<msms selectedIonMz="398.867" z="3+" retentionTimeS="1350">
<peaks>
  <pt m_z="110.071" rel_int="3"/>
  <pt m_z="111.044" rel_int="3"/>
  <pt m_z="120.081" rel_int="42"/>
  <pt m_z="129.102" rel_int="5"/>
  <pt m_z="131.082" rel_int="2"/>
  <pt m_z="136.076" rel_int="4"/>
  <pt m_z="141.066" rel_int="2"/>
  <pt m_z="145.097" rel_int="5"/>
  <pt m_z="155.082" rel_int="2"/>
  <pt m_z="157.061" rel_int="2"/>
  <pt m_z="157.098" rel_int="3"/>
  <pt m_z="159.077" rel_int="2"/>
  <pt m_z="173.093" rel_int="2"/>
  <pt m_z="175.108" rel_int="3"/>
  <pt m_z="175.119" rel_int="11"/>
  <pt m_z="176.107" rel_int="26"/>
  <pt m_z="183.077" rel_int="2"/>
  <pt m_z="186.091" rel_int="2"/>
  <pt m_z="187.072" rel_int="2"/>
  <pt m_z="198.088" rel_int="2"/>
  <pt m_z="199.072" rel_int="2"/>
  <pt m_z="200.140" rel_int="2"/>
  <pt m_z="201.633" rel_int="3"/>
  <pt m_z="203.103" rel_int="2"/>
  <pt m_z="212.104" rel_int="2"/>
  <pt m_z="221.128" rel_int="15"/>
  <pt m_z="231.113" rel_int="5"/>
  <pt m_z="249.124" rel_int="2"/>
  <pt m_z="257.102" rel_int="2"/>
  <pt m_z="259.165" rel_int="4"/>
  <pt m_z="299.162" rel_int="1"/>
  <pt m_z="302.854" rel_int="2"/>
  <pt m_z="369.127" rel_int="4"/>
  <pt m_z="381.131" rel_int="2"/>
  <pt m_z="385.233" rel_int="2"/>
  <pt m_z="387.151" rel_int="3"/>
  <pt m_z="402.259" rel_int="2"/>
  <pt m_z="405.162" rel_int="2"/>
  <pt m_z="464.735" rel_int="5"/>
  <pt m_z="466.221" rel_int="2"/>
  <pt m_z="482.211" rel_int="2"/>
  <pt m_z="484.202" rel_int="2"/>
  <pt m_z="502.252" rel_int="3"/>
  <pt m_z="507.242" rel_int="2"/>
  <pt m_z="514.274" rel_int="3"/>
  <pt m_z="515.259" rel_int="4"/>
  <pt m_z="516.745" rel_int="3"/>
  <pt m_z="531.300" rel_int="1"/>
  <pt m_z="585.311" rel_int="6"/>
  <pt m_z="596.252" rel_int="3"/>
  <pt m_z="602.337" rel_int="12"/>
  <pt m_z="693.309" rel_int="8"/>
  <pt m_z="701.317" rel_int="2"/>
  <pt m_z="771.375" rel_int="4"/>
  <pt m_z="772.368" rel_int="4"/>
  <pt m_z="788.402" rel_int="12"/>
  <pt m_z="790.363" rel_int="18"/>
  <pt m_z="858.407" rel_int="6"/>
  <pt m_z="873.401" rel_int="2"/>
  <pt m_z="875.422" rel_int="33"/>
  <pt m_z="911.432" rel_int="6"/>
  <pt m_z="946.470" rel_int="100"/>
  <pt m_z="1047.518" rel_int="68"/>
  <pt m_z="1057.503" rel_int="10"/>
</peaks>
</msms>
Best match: FTASGEAEARR (almost certain)
Mods: none | Formula: C49H79N17O18 | Calculated monoisotopic mass: 1193.5789 Da | Share of listed intensity explained: 64% | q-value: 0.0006 | Protein: Integrin beta-7 (ITGB7, P26010) | Order not fixed by the main ion series: A3-S4, G5-E6, A9-R10
Fragment ions: immonium F at 120.081 | int AS-CO at 131.082 | int AS-H2O at 141.066 | int TA-CO at 145.097 | int TA-H2O at 155.082 | int AS at 159.077 | int TA at 173.093 | y1 at 175.119 | int GE at 187.072 | y3²⁺ at 201.633 | a2 at 221.128 | b2-H2O at 231.113 | b2 at 249.124 | y3-NH3 at 385.233 | int GEAE at 387.151 | y3 at 402.259 | y9-H2O²⁺ at 464.735 | y4-NH3 at 514.274 | y10-H2O²⁺ at 515.259 | y4 at 531.300 | y5-NH3 at 585.311 | y5 at 602.337 | y7-NH3 at 771.375 | y7 at 788.402 | y8-NH3 at 858.407 | y9 at 946.470 | y10 at 1047.518

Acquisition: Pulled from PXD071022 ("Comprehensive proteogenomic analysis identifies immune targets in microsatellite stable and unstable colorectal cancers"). Taxon: Homo sapiens. Experimental condition: material: primary tumor tissue (colon); clinical group: colorectal adenocarcinoma; extract: HLA class I peptides (W6/32 immunoprecipitation). The workflow contained no protease digestion step. These spectra were measured on Orbitrap Ascend.